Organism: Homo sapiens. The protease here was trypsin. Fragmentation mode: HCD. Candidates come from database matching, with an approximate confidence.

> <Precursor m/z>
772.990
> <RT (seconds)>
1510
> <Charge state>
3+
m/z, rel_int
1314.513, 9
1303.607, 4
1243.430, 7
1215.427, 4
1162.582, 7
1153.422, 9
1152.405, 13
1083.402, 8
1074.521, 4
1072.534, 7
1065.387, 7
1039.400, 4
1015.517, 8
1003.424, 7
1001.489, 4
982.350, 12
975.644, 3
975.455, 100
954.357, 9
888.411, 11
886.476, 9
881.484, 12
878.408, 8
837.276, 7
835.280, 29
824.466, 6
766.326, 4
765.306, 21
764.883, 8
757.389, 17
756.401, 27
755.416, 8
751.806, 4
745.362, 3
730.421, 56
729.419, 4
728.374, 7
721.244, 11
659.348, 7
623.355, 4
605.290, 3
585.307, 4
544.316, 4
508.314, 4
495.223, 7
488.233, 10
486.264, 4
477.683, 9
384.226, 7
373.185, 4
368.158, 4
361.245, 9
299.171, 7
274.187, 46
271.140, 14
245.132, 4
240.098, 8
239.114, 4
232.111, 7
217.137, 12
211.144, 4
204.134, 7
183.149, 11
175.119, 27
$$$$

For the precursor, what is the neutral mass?
2315.948 Da, from (m/z − 1.00728) × 3.

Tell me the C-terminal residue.
Arginine, R.

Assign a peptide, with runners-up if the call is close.
C[Carbamidomethyl]RC[Carbamidomethyl]EDGGFTC[Carbamidomethyl]VPLC[Carbamidomethyl]SEDVR
Conf.: 99%

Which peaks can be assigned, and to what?
175.119 → y1
183.149 → internal-PL-CO
211.144 → internal-PL
274.187 → y2
488.233 → y8++
605.290 → y5
721.244 → b5
835.280 → b7
878.408 → y7
954.357 → a8
975.455 → y8
982.350 → b8
1065.387 → b9-H2O
1074.521 → y9
1083.402 → b9
1215.427 → a10
1243.430 → b10

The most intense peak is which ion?
The peak at m/z 975.455 is the ion y8, which here means the last 8 residues (PLCSEDVR), charge 1+.

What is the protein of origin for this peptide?
CCN family member 5 (CCN5, O76076), residues 121 to 139.

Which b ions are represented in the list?
b5, b7, b8, b9 and b10.